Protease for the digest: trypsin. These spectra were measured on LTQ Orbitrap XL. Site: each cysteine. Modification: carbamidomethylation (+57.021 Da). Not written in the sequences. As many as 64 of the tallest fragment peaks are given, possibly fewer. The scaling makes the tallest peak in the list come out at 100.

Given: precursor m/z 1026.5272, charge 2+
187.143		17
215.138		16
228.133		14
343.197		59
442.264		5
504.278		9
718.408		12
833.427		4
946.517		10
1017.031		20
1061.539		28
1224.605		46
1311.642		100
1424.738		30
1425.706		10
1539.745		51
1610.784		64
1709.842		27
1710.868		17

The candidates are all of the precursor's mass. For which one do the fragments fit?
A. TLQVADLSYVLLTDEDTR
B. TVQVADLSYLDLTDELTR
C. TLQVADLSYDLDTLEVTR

TLQVADLSYDLDTLEVTR, choice C.

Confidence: confident, 99%
Assigned peaks: 187.143 a2 | 215.138 b2 | 228.133 int QV | 343.197 b3 | 442.264 b4 | 504.278 y4 | 718.408 y6 | 833.427 y7 | 946.517 y8 | 1061.539 y9 | 1224.605 y10 | 1311.642 y11 | 1424.738 y12 | 1539.745 y13 | 1610.784 y14 | 1709.842 y15